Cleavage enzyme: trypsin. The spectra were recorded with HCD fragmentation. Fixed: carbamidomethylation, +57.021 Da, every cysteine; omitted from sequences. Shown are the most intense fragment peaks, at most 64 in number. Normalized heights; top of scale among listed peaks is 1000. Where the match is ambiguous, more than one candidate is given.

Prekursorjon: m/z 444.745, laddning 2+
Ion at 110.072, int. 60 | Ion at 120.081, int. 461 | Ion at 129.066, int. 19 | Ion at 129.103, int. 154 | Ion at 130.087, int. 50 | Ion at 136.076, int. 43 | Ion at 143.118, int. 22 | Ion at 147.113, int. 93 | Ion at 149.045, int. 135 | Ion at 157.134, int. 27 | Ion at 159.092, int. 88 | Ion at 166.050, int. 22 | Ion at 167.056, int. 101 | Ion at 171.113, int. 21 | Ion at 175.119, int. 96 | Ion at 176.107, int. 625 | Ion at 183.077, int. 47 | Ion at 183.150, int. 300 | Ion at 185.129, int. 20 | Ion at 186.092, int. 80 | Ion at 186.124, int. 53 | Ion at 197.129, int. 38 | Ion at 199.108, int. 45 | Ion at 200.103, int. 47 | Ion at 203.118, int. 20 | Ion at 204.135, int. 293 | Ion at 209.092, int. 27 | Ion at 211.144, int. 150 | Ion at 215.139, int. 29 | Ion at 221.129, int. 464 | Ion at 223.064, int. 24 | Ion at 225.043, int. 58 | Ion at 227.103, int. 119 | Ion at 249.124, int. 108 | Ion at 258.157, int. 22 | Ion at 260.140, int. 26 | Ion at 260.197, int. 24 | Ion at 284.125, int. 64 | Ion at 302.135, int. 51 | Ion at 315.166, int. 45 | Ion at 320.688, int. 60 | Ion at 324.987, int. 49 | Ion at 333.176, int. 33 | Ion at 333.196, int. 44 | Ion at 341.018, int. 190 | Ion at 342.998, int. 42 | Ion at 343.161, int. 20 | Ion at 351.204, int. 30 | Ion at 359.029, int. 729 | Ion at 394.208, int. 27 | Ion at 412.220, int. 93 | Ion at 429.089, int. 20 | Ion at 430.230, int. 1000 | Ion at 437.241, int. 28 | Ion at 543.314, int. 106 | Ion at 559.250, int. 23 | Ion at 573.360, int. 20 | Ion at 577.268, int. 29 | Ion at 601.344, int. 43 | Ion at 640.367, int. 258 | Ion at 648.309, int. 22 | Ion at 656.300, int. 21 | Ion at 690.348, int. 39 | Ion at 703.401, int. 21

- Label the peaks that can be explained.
  immonium F (120.081); y1-H2O (129.103); y1-NH3 (130.087); y1 (147.113); int. TP-CO (171.113); int. PL-CO (183.150); y2-H2O (186.124); int. TP (199.108); y2 (204.135); int. PE-H2O (209.092); int. PL (211.144); a2 (221.129); int. PE (227.103); b2 (249.124); int. PEG (284.125); y3-H2O (315.166); y6^2 (320.688); y3 (333.176); y4-H2O (412.220); y4 (430.230); int. PLPE (437.241); y5 (543.314); y6 (640.367)

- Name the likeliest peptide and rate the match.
  FTPLPEGK - high, 99%

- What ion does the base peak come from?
  Ion: y4. m/z: 430.230. Corresponds to the last 4 residues (PEGK), charge 1+.

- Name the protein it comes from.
  CAAX prenyl protease 1 homolog (ZMPSTE24, O75844, Homo sapiens), residues 226 to 233.

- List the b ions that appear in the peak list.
  b2.

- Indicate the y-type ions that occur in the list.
  y1, y2, y3, y4, y5 and y6.